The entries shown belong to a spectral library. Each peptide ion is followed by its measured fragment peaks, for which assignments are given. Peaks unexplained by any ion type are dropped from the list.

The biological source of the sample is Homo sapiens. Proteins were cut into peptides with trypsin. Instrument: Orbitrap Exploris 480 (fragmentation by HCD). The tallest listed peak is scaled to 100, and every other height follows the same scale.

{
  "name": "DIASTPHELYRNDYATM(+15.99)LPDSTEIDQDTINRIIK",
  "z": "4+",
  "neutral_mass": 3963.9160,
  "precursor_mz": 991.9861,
  "productMz": [147.11, 201.12, 229.12, 260.20, 300.16, 369.18, 387.19, 429.28, 470.22, 550.82, 551.33, 664.88, 756.86, 823.44, 823.94, 838.39, 857.56, 873.91, 917.20, 917.45, 917.70, 929.48, 934.96, 935.21, 935.46, 963.23, 963.48, 975.99, 976.24, 976.49, 986.02, 987.48, 987.73, 987.98, 988.23, 997.95, 1054.49, 1059.54, 1081.86, 1100.64, 1110.06, 1127.55, 1145.58, 1159.90, 1193.58],
  "ab": [21.8, 100.0, 65.2, 11.3, 40.5, 16.6, 9.2, 19.7, 31.5, 16.6, 18.7, 10.1, 20.1, 8.6, 10.0, 9.2, 10.6, 16.5, 9.5, 19.4, 13.3, 53.5, 23.1, 39.6, 73.8, 9.9, 16.4, 28.4, 69.5, 79.8, 9.4, 17.9, 38.2, 51.1, 50.6, 17.9, 31.1, 10.4, 8.5, 9.9, 16.3, 10.2, 12.3, 68.8, 13.7],
  "ion": ["y1", "a2", "b2", "y2", "b3", "b4-H2O", "b4", "y7++", "b5-H2O", "y9++", "y9++ isotope", "y11++", "b13++", "y14++", "y14++ isotope", "b14++", "y7", "b15++", "y31++++", "y31++++ isotope", "y31++++ 2nd isotope", "y16++", "y32++++", "y32++++ isotope", "y32++++ 2nd isotope", "y33++++", "y33++++ isotope", "prec-CH4SO++++", "prec-CH4SO++++ isotope", "prec-CH4SO++++ 2nd isotope", "y17++", "prec-H2O++++", "prec-NH3++++", "prec-NH3++++ isotope", "prec-NH3++++ 2nd isotope", "b17++", "b18++", "y18++", "y27+++", "y9", "y19++", "b10", "y20++", "y29+++", "y30+++"]
}
How sure: 0.99

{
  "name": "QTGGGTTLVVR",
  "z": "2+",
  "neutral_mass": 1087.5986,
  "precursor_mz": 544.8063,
  "productMz": [175.12, 202.12, 212.10, 230.11, 273.12, 274.19, 327.13, 373.26, 392.74, 486.34, 535.80, 587.39, 688.44, 745.46, 802.48, 859.50],
  "ab": [20.3, 14.5, 9.2, 9.4, 8.8, 17.1, 10.4, 17.0, 8.9, 15.2, 100.0, 24.3, 19.6, 18.1, 16.1, 62.8],
  "ion": ["y1", "a2", "b2-H2O", "b2", "TGGG internal", "y2", "b4-NH3", "y3", "y8-H2O++", "y4", "prec-H2O++", "y5", "y6", "y7", "y8", "y9"]
}
How sure: 0.99

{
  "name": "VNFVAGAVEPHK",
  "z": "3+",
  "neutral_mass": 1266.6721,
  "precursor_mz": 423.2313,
  "productMz": [120.08, 129.10, 130.09, 147.11, 197.09, 214.12, 284.17, 361.19, 369.20, 381.22, 404.72, 454.25, 492.26, 510.27, 609.34, 680.37, 737.39, 808.43, 907.50],
  "ab": [43.7, 17.2, 13.2, 51.9, 17.6, 40.9, 13.3, 27.8, 11.2, 71.4, 29.6, 10.7, 11.2, 15.7, 21.7, 9.7, 56.9, 100.0, 16.8],
  "ion": ["imm. F", "y1-H2O", "y1-NH3", "y1", "b2-NH3", "b2", "y2", "b3", "y7++", "y3", "y8++", "y9++", "y4-H2O", "y4", "y5", "y6", "y7", "y8", "y9"]
}
How sure: 0.99

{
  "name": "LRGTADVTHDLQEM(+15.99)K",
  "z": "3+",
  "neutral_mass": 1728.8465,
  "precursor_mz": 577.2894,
  "productMz": [129.10, 130.09, 147.11, 230.15, 294.15, 426.71, 458.71, 533.77, 555.96, 556.29, 558.77, 600.34, 614.33, 654.34, 654.84, 713.39, 715.36, 718.86, 779.36, 796.43, 814.44, 916.42],
  "ab": [31.0, 11.4, 33.0, 7.9, 8.5, 9.0, 25.9, 34.7, 88.9, 100.0, 9.7, 8.6, 45.9, 12.3, 17.9, 18.9, 12.5, 34.2, 16.2, 13.5, 24.4, 13.0],
  "ion": ["y1-H2O", "y1-NH3", "y1", "y2-CH4SO", "y2", "y7-CH4SO++", "y7++", "b10++", "prec-CH4SO+++", "prec-CH4SO+++ isotope", "y9++", "y5-CH4SO", "b6", "b12++", "b12++ isotope", "b7", "y6-CH4SO", "b13++", "y6", "b8-H2O", "b8", "y7"]
}
How sure: 0.99

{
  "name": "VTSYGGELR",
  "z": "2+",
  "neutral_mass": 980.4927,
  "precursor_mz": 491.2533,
  "productMz": [136.08, 161.09, 173.13, 175.12, 183.11, 189.09, 201.12, 223.11, 251.10, 270.14, 288.20, 382.19, 474.27, 531.29, 694.35, 763.37, 781.38, 882.43],
  "ab": [15.6, 3.7, 43.9, 7.9, 12.5, 3.0, 39.1, 12.1, 3.0, 12.6, 9.3, 5.5, 5.9, 34.3, 26.0, 2.1, 100.0, 26.9],
  "ion": ["imm. Y", "TS-CO internal", "a2", "y1", "b2-H2O", "TS internal", "b2", "SY-CO internal", "SY internal", "b3-H2O", "y2", "y7-H2O++", "y4", "y5", "y6", "y7-H2O", "y7", "y8"]
}
How sure: 0.99